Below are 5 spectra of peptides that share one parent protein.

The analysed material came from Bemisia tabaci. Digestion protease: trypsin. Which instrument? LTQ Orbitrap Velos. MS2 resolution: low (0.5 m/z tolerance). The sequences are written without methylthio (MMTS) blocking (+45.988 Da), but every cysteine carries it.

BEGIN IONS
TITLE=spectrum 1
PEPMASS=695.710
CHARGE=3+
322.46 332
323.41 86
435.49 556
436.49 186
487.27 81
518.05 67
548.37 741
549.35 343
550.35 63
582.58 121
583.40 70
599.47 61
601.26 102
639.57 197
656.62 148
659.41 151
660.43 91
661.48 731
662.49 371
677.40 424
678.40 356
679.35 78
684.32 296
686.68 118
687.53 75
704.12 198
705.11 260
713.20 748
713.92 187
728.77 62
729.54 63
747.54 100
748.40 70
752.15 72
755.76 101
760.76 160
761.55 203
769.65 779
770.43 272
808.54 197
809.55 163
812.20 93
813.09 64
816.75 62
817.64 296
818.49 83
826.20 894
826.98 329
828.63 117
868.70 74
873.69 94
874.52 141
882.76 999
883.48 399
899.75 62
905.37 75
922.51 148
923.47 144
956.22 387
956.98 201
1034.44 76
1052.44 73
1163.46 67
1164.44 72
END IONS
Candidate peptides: {"ELAHLLPMEENFLLLFR": 0.99}
Labelled peaks:
882.76  b15²⁺
826.20  b14²⁺
769.65  b13²⁺
713.20  b12²⁺
548.37  y4
661.48  y5
435.49  y3
677.40  b6
956.22  b16²⁺
662.49  y5+i
549.35  y4+i
705.11  y11²⁺
761.55  y12²⁺
639.57  b11²⁺
808.54  y6
436.49  y3+i
659.41  b6-H2O
656.62  y10²⁺
582.58  b10²⁺ or y9-NH3²⁺
873.69  b15-H2O²⁺
1034.44  b9
1163.46  b10

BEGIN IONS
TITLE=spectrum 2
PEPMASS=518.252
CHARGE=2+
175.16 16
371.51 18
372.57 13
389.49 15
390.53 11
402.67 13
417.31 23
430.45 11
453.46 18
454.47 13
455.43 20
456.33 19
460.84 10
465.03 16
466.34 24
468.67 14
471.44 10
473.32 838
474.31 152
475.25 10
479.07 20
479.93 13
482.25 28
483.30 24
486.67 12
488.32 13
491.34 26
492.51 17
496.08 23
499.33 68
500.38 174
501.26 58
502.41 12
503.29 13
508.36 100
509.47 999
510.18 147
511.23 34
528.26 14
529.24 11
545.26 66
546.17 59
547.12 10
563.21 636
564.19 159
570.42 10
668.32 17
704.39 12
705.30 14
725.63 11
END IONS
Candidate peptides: {"QYRDPNSR": 0.95}
Labelled peaks:
509.47  prec-H2O²⁺
473.32  y4
563.21  b4
564.19  b4+i
474.31  y4+i
510.18  prec-NH3²⁺
545.26  b4-H2O

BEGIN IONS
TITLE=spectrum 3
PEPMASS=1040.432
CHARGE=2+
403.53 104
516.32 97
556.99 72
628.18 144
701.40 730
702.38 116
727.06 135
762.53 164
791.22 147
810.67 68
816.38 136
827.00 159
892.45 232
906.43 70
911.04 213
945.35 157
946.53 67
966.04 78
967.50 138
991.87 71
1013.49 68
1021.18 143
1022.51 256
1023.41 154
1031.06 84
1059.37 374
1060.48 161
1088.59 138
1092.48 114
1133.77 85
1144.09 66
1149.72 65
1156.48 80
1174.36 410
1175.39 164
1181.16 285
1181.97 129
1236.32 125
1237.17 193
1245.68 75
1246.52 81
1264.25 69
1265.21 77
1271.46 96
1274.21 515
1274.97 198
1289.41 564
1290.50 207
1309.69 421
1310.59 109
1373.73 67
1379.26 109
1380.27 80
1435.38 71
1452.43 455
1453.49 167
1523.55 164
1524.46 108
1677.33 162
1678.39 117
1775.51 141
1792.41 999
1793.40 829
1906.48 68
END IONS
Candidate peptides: {"CFMEAYDDNEDGKIDIR": 0.90}
Labelled peaks:
1792.41  b15
1793.40  b15+i
701.40  y6
1289.41  y11
1452.43  y12
1174.36  y10
1059.37  y9
892.45  y15²⁺
1290.50  y11+i
1453.49  y12+i
1175.39  y10+i
762.53  y13²⁺
1523.55  y13
1677.33  b14
1060.48  y9+i
827.00  y14²⁺
945.35  y8
791.22  b6
628.18  b5
1021.18  b8
1775.51  b15-NH3
816.38  y7
1678.39  b14+i
702.38  y6+i
1379.26  b11
1524.46  y13+i
516.32  y4
1271.46  y11-H2O
1031.06  prec-H2O²⁺
1380.27  b11+i
1156.48  y10-H2O
966.04  y16²⁺
556.99  b4
1435.38  y12-NH3
1264.25  b10
946.53  y8+i

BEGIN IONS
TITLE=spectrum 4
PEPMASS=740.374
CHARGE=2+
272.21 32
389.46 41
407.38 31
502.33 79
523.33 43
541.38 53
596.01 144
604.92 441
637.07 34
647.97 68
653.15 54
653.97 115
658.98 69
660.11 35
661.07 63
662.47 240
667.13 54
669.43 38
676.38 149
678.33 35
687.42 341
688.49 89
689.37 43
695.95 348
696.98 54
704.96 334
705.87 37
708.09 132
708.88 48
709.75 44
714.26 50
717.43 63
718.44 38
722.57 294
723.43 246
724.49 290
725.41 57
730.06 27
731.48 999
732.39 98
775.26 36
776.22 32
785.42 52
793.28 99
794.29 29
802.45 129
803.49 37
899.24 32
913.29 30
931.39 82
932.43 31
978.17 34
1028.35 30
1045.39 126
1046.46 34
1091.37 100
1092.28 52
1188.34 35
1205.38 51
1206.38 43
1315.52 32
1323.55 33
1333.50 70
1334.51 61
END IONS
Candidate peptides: {"GVDYNEDGKINKK": 0.99}
Labelled peaks:
731.48  prec-H2O²⁺
604.92  y10²⁺
687.42  y6
662.47  y11²⁺
596.01  y10-H2O²⁺
802.45  y7
1045.39  y9
1091.37  b10
793.28  b7
688.49  y6+i
931.39  y8
502.33  y4
1333.50  b12
661.07  b6-NH3
1334.51  b12+i
785.42  y7-NH3
1092.28  b10+i
1205.38  b11
523.33  y9²⁺
1206.38  b11+i
803.49  y7+i
775.26  b7-H2O
1188.34  b11-NH3
678.33  b6
978.17  b9
1046.46  y9+i
1323.55  y11
272.21  b3
1315.52  b12-H2O
932.43  y8+i
794.29  b7+i

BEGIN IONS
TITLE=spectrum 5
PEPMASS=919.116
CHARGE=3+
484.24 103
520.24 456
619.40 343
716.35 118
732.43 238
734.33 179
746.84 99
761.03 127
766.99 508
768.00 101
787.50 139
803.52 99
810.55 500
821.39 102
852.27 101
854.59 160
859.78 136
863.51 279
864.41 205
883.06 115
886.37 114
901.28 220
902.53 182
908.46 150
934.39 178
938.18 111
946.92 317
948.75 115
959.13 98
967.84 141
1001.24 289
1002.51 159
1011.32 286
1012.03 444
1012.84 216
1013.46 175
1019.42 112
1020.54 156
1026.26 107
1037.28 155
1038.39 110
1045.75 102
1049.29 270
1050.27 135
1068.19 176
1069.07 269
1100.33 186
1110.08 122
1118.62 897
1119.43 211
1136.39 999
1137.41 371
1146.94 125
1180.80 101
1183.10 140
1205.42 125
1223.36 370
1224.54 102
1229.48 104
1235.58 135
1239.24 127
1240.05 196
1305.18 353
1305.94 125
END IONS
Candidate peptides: {"EFVSSAISSEVSPEAVSDAMLVELMK": 0.99}
Labelled peaks:
1136.39  y10 or b11
1118.62  b22²⁺
766.99  y14²⁺
810.55  y15²⁺ or b16²⁺
520.24  y4
1223.36  b12
1305.18  b25²⁺
619.40  y5
946.92  b19²⁺
1011.32  y19²⁺
863.51  y7
1069.07  b21²⁺
732.43  y6
1240.05  y24²⁺ or b24²⁺
902.53  b18-H2O²⁺
734.33  b7
934.39  y8
1068.19  y20²⁺
1037.28  b10
908.46  b9
967.84  y18²⁺
1183.10  b23²⁺
859.78  y16²⁺
1235.58  y11
761.03  b15²⁺
1146.94  y22²⁺
716.35  b7-H2O or b14-H2O²⁺
1019.42  b10-H2O
1038.39  b10+i
821.39  b8
1224.54  b12+i

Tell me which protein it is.
EF-hand domain-containing protein (BEMITA_LOCUS4677, A0A9P0F188).

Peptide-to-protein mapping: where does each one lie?
QYRDPNSR (27-34), EFVSSAISSEVSPEAVSDAMLVELMK (70-95), CFMEAYDDNEDGKIDIR (96-112), ELAHLLPMEENFLLLFR (113-129), GVDYNEDGKINKK (299-311).

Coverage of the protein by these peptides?
They cover 81 of 328 residues (25%).